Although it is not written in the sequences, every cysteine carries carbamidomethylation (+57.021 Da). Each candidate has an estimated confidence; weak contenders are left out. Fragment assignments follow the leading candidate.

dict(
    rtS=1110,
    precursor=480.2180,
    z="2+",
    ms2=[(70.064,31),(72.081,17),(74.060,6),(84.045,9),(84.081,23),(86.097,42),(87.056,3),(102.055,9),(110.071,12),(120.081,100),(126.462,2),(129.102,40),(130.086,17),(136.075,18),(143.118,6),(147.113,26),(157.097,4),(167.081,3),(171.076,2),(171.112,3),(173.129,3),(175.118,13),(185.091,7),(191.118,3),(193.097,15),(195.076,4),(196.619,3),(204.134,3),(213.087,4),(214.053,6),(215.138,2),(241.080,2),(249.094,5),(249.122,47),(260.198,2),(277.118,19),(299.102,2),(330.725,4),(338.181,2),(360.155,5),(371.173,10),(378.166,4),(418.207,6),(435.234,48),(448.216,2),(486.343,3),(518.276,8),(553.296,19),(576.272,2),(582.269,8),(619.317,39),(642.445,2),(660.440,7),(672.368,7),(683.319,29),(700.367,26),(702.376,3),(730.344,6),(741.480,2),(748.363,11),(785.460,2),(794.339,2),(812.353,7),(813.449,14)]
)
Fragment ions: 70.064 is immonium P | 74.060 is immonium T | 84.045 is immonium E-H2O | 102.055 is immonium E | 120.081 is immonium F | 136.075 is immonium Y | 175.118 is y1 | 249.122 is a2 | 277.118 is b2 | 338.181 is y2 | 360.155 is b3-H2O | 378.166 is b3 | 418.207 is y3-NH3 | 435.234 is y3 | 448.216 is parent-CH4SO 2+ | 582.269 is y4 | 619.317 is y5-CH4SO | 683.319 is y5 | 748.363 is y6-CH4SO | 812.353 is y6
Best hit: FETM(+15.99)PYR
Estimated confidence: very high
Modified residues: oxidation on M4 | Calculated monoisotopic mass: 958.4219 Da | Precursor mass error: -0.4 ppm | Share of listed intensity explained: 52% | Protein match: Serine hydroxymethyltransferase (SMACR_03713, A0A8S9A4H1) | Residues: 239-245 | Observed mass: 958.421 Da | Peptide ends: one end was not made by the enzyme | Order not shown by the fragments: none

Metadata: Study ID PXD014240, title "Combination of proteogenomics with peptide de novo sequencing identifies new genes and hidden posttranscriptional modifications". Biological source: Sordaria macrospora. Sample details: strain: R19027 (wild type); genotype: wild type; genome: PRJNA391581; material: mycelium; time: 7 days; medium: BMM liquid medium; method: trypsin digestion, pH 8. The protease here was trypsin.